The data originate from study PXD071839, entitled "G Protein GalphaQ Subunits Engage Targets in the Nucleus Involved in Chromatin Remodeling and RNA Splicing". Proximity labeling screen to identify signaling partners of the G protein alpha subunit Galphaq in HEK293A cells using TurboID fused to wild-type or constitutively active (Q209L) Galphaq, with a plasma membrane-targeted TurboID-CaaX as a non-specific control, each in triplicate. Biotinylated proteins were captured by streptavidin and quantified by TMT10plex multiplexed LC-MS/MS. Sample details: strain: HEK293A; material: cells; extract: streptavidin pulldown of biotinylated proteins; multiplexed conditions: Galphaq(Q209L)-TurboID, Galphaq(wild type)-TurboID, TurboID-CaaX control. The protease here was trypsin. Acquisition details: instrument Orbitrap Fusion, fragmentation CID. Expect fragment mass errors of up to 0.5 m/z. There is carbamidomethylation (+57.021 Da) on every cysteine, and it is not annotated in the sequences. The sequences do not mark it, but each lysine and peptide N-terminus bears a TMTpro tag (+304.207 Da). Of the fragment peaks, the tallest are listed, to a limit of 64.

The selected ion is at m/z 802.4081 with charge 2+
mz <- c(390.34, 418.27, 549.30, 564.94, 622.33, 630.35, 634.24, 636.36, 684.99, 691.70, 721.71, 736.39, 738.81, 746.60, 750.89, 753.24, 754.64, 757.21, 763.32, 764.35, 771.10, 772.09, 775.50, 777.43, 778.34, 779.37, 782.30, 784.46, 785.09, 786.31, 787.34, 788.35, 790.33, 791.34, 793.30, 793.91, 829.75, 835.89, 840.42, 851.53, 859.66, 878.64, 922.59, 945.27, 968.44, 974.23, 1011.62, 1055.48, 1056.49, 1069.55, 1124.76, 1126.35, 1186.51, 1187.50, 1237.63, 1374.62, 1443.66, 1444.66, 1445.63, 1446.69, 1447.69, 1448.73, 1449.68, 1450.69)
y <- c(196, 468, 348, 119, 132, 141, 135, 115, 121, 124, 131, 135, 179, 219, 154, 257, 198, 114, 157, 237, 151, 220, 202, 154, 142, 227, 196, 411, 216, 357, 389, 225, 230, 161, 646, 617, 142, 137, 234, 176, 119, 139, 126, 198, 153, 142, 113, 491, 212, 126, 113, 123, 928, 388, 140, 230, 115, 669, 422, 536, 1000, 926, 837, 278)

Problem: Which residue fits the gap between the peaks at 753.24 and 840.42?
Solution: Difference 87.18, in line with serine (S) (residue mass 87.03).

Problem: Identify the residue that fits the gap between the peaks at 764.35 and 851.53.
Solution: A gap of 87.18 fits serine (S), residue mass 87.03.

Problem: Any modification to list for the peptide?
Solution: No reportable modification.

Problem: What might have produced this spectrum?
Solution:
1. LMSQSMSSVSSR | secure

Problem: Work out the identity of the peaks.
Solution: a1+ (390.34), b1+ (418.27), b2+ (549.30), y6+ (622.33), b3+ (636.36), a4+ (736.39), y7+ (753.24), b4+ (764.35), precursor-H2O++ (793.30), y8+ (840.42), b5+ (851.53), y9+ (968.44), y10+ (1055.48), y10+ isotope (1056.49), b7+ (1069.55), y11+ (1186.51), y11+ isotope (1187.50), b9-H2O+ (1237.63)

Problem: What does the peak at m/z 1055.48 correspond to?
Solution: Assignment for m/z 1055.48: y10+, i.e. the last 10 residues (SQSMSSVSSR), charge 1+.

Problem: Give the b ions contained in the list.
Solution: b1, b2, b3, b4, b5 and b7.

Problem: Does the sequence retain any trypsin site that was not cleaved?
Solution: Zero missed sites.